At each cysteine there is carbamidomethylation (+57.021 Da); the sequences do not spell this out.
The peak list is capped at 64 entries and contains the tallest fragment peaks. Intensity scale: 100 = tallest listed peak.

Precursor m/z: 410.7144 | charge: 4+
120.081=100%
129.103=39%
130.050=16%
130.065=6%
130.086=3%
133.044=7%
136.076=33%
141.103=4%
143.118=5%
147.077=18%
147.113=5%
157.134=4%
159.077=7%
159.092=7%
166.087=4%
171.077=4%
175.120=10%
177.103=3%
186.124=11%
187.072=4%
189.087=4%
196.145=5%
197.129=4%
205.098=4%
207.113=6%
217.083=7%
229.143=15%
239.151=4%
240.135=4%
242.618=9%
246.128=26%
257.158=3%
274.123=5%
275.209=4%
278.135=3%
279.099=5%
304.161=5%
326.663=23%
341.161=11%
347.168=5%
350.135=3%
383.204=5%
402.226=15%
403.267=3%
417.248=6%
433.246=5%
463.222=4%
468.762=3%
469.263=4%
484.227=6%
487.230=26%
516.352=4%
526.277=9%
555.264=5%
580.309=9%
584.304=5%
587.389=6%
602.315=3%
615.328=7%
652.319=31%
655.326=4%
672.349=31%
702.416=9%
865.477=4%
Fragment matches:
m/z 175.120: y1
m/z 347.168: y3
m/z 484.227: y4
m/z 242.618: y4^2
m/z 555.264: y5
m/z 278.135: y5^2
m/z 652.319: y6
m/z 326.663: y6^2
m/z 383.204: y7^2
m/z 463.222: y8^2
m/z 166.087: b3^2
m/z 602.315: b6
m/z 584.304: b6-H2O
m/z 133.044: C(cam) immonium
Peptide candidates:
1. SDKIGTICLPAHGDR [very strong, 99%]
Elemental formula: C68H114N22O23S; Calculated monoisotopic mass: 1638.8148 Da; Share of listed intensity explained: 18%; Bonds covered: 9 of 14; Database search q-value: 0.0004; Source protein: Peptidase S1 domain-containing protein (NEMVEDRAFT_v1g199428, A7RMT5); Location: 132-146; Organism: Nematostella vectensis; Measured neutral mass: 1638.828 Da; Peptide ends: one end was not made by the enzyme; Residues the ladder does not order: S1-K3, I4-T6, G13-D14

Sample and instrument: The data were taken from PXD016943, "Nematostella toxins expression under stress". The sample is from Nematostella vectensis. The sample: material: whole polyps (3 females pooled); strain: North Carolina population; treatment: control (20 °C, normal conditions). The enzyme used for digestion was trypsin. Fragment spectra were generated by HCD and measured on Q Exactive.